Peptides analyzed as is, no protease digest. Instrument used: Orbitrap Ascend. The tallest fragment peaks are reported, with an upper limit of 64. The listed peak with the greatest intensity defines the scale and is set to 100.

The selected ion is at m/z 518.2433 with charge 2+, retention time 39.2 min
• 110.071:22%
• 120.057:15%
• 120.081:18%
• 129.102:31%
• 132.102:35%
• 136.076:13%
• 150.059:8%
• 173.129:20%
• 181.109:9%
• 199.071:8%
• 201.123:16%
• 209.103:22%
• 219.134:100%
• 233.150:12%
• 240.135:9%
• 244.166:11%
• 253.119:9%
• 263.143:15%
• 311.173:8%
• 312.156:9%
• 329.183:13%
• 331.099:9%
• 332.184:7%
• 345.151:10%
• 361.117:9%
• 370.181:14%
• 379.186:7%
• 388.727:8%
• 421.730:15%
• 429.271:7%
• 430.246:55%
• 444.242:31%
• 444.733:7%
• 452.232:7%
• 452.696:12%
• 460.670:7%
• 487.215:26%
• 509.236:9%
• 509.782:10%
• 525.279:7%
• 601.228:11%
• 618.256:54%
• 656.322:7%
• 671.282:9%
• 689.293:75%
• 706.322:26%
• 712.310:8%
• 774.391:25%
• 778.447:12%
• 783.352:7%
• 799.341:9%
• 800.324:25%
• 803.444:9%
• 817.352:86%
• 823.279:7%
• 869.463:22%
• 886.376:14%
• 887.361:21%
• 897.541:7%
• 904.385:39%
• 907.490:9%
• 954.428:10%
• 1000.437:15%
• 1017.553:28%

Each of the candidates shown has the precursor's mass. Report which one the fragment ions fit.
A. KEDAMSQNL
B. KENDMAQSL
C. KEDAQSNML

B, sequence KENDMAQSL.

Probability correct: 0.99
Ion assignments:
mz,ion
132.10,y1
201.12,y2-H2O
219.13,y2
240.14,b2-H2O
329.18,y3-H2O
345.15,b6^2
361.12,internal NDM
452.70,b8^2
487.22,b4
509.24,prec-H2O^2
601.23,b5-NH3
618.26,b5
671.28,b6-H2O
689.29,b6
799.34,b7-H2O
800.32,b7-NH3
817.35,b7
886.38,b8-H2O
887.36,b8-NH3
904.39,b8